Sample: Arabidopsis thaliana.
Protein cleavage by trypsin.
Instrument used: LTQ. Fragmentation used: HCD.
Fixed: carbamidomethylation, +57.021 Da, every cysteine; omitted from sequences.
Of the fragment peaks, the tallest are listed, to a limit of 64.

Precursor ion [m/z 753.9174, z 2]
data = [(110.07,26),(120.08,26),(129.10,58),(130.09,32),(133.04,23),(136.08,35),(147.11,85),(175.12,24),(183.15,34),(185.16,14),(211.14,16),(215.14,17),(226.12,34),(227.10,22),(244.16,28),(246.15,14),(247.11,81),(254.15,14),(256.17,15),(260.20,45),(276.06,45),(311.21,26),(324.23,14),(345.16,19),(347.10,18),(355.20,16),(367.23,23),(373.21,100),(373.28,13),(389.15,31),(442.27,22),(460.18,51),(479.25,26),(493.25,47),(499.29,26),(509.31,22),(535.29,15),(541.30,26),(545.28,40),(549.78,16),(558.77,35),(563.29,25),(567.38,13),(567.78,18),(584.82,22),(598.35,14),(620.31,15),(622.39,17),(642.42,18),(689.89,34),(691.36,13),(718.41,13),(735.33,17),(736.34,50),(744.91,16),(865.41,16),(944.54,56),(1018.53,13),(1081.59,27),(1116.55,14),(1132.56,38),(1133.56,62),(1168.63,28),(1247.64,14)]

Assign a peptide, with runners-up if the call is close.
AGPISHGASSPATLLK
Estimated confidence: very strong, 99%
Not ruled out: none in contention

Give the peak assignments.
110.07 H immonium | 129.10 y1-H2O | 130.09 y1-NH3 | 147.11 y1 | 226.12 b3 | 260.20 y2 | 355.20 int(GPIS) | 373.28 y3 | 541.30 y11^2 | 545.28 b6-H2O | 558.77 b13-H2O^2 | 563.29 b6 | 567.78 b13^2 | 584.82 y12^2 | 620.31 b7 | 642.42 y6 | 689.89 y14^2 | 691.36 b8 | 744.91 parent-H2O^2 | 865.41 b10 | 944.54 y10 | 1081.59 y11 | 1116.55 b13-H2O | 1168.63 y12 | 1247.64 b14

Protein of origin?
Ubiquitin carboxyl-terminal hydrolase 3 (UCH3, Q8GWE1), residues 191 to 206 (not unique: other genes encoding it, 1).

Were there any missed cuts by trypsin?
No, none.

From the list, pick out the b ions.
b3, b6, b7, b8, b10, b13 and b14.

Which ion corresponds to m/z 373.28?
m/z 373.28 is y3: the last 3 residues (LLK), charge 1+.